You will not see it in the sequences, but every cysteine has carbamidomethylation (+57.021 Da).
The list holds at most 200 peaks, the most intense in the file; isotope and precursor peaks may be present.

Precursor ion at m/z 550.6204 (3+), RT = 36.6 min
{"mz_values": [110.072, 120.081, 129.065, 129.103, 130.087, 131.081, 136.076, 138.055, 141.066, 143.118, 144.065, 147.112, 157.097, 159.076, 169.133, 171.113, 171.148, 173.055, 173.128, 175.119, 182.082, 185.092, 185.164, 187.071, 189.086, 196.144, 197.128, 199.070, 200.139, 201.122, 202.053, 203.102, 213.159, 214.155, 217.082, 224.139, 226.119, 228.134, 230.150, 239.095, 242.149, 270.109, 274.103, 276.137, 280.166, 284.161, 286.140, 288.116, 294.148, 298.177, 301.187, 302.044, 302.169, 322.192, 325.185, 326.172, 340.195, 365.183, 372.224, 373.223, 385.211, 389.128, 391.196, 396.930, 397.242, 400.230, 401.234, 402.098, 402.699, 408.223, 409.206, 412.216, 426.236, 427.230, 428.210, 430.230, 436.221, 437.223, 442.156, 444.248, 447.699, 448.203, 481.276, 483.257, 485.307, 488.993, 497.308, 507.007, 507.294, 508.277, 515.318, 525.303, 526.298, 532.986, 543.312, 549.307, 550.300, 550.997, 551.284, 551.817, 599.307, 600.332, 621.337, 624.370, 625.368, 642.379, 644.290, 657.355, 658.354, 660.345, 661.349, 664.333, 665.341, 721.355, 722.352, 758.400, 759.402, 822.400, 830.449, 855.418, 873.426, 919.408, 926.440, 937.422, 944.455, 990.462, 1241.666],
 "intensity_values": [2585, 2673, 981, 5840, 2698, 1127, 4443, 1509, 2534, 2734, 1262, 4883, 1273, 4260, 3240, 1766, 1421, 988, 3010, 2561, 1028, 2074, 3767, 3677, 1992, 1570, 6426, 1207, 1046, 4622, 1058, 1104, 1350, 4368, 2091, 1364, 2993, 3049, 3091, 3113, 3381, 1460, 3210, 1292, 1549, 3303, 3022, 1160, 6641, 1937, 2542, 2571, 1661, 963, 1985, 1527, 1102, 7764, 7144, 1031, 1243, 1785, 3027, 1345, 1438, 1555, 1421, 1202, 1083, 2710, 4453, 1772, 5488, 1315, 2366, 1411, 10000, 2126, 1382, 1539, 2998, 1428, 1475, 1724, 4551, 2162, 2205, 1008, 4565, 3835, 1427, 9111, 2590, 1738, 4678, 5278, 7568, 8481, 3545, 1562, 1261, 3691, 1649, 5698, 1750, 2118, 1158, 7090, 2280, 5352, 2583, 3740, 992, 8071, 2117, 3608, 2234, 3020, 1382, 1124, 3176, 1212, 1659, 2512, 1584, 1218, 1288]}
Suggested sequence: QLTTVVADTGDIAAM[+15.9949]K - 0.99
Modifications: oxidation on M15; Calculated monoisotopic mass: 1648.8342 Da; Error: +3.1 ppm; Matched intensity: 47%; Bonds covered: 12 of 15; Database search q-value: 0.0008; Observed mass: 1648.839 Da
Peak identities:
436.221 → y4
525.303 → b5-H2O
721.355 → y7
365.183 → y3
372.224 → y4-CH4SO
657.355 → y7-CH4SO
294.148 → y2
129.103 → y1-H2O
624.370 → b6-H2O
426.236 → b4-H2O
147.112 → y1
543.312 → b5
485.307 → y5-CH4SO
214.155 → a2
664.333 → y6
600.332 → y6-CH4SO
758.400 → y8-CH4SO
242.149 → b2
284.161 → int. TTV-H2O
274.103 → int. DTG
873.426 → y9-CH4SO
230.150 → y2-CH4SO
286.140 → int. VAD
822.400 → y8
130.087 → y1-NH3
301.187 → y3-CH4SO
937.422 → y9
658.354 → y7-CH4SO iso1
759.402 → y8-CH4SO iso1
437.223 → y4 iso1
642.379 → b6
722.352 → y7 iso1
325.185 → b3-H2O
389.128 → int. DTGD
625.368 → b6-H2O iso1
302.169 → int. TTV
444.248 → b4
326.172 → b3-NH3
270.109 → int. ADT-H2O
515.318 → a5
224.139 → b2-H2O
276.137 → y2-H2O
990.462 → y10-H2O
919.408 → y9-H2O
288.116 → int. ADT
402.699 → y8-H2O++
665.341 → y6 iso1

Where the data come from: Cleaved with trypsin. Measured on Q Exactive (HCD).